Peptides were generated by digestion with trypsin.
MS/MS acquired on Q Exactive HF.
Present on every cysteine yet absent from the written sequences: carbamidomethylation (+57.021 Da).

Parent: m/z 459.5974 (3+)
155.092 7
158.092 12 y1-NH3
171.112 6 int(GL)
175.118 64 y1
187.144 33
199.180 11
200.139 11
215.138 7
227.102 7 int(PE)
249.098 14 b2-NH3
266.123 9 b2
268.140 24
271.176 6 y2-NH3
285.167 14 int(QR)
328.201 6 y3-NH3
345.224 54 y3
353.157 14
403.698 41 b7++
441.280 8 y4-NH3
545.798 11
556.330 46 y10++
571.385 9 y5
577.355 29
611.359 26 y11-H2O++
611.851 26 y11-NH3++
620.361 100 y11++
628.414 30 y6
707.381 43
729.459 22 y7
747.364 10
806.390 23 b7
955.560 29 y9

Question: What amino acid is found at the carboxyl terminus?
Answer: R (arginine).

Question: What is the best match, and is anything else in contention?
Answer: HQRPETGLLGLR
Confidence: very strong

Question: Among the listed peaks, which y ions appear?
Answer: y1, y3, y5, y6, y7, y9, y10 and y11.